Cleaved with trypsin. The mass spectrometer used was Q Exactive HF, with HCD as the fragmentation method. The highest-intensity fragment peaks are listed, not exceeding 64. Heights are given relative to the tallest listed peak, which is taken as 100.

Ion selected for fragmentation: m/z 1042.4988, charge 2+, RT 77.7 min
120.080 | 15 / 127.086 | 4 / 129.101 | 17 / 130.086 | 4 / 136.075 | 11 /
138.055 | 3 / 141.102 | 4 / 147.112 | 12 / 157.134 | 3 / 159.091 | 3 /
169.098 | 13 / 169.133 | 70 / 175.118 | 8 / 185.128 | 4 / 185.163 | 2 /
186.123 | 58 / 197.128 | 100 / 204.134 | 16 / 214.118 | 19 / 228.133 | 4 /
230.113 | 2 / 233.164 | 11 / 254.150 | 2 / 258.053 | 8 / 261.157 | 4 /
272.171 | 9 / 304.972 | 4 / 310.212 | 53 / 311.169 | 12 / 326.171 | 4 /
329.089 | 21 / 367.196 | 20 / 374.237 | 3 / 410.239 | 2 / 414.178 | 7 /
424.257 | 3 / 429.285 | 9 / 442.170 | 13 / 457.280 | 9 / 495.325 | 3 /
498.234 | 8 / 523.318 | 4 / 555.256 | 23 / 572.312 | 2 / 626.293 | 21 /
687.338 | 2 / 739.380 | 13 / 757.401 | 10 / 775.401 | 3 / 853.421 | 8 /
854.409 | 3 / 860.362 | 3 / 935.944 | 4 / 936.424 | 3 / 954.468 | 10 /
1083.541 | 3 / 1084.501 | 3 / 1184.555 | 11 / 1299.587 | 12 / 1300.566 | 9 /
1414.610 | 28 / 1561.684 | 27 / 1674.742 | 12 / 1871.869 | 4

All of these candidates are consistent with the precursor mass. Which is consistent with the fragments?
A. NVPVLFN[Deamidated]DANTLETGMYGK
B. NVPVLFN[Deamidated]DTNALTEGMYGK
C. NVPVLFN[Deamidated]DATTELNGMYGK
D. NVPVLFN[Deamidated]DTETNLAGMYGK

Selected: D, NVPVLFN[Deamidated]DTETNLAGMYGK.

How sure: almost certain
Matched peaks: immonium F 120.080, y1-H2O 129.101, y1-NH3 130.086, immonium Y 136.075, y1 147.112, internal LA-CO 157.134, internal VP-CO 169.133, internal LA 185.128, a2 186.123, internal VP 197.128, y2 204.134, b2 214.118, internal NL 228.133, internal LF-CO 233.164, internal LF 261.157, internal PVL 310.212, b3 311.169, y3 367.196, b4 410.239, internal PVLF 457.280, a5 495.325, y4 498.234, b5 523.318, y5 555.256, y6 626.293, y7 739.380, y8 853.421, y17 2+ 935.944, y9 954.468, y11 1184.555, y12 1299.587, y13 1414.610, y14 1561.684, y15 1674.742